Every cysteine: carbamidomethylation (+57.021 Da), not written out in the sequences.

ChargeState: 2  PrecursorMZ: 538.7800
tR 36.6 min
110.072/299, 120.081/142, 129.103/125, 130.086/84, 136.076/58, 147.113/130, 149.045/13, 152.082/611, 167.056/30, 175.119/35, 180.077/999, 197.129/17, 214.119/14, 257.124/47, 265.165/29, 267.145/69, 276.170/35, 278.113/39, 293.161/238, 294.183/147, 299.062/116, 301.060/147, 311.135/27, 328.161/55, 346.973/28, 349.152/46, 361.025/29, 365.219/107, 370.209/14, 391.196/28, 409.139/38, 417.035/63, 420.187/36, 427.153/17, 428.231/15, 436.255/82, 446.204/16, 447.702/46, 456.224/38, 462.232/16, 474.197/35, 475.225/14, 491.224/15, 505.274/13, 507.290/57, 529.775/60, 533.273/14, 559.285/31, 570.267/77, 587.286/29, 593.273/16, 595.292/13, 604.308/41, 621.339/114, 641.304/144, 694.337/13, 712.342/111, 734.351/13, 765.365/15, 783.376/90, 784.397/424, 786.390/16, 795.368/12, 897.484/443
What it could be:
- (ac)-HLYNAAAFK [99%]
Mods: acetylation on the N-terminus | Theoretical neutral mass: 1075.5451 Da | Intensity explained: 84% | Backbone bonds with an ion: 8 of 8 | Protein match: Interferon-related developmental regulator 2 (IFRD2, Q12894) | Neutral mass: 1075.545 Da | Residues whose order the peaks leave open: none
Labelled peaks: [(110.072, "imm H"), (120.081, "imm F"), (129.103, "y1-H2O"), (130.086, "y1-NH3"), (136.076, "imm Y"), (147.113, "y1"), (152.082, "a1"), (180.077, "b1"), (214.119, "internal-AAA"), (257.124, "internal-NAA"), (265.165, "a2"), (276.170, "y2-H2O"), (278.113, "internal-YN"), (293.161, "b2"), (294.183, "y2"), (328.161, "internal-NAAA"), (349.152, "internal-YNA"), (365.219, "y3"), (391.196, "internal-LYN"), (420.187, "internal-YNAA"), (428.231, "a3"), (436.255, "y4"), (456.224, "b3"), (462.232, "internal-LYNA"), (507.290, "y5"), (529.775, "precursor-H2O++"), (570.267, "b4"), (604.308, "y6-NH3"), (621.339, "y6"), (641.304, "b5"), (694.337, "b6-H2O"), (712.342, "b6"), (765.365, "b7-H2O"), (783.376, "b7"), (784.397, "y7"), (897.484, "y8")]

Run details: The biological material was derived from Homo sapiens. Peptides were generated by digestion with trypsin. Ions fragmented via HCD.